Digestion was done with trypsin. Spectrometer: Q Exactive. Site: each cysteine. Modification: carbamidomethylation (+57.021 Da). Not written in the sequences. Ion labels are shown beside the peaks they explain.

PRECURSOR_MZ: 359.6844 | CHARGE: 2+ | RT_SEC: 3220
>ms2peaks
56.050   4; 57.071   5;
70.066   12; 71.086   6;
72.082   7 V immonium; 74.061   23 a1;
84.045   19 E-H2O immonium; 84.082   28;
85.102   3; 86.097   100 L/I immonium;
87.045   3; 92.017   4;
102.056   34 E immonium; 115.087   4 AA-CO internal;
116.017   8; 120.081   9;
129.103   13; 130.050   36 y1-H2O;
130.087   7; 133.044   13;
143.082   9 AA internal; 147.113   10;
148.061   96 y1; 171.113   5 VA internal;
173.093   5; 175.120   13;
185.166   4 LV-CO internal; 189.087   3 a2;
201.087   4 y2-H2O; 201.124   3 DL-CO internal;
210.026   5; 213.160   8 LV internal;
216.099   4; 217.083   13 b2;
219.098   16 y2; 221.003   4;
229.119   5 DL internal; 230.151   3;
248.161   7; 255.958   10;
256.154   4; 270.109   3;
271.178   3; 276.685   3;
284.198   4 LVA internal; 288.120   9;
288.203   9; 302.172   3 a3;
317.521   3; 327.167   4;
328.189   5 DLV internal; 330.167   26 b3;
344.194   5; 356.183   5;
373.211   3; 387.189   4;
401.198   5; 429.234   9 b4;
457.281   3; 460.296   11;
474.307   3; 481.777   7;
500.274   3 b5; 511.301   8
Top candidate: TDLVAAE (confidence 99%)
Mods: none
Formula: C30H51N7O13
Monoisotopic mass: 717.3545 Da
Precursor mass error: -0.3 ppm
Matched intensity: 62%
Neutral mass: 717.354 Da
Stretches of unproven order: T1-D2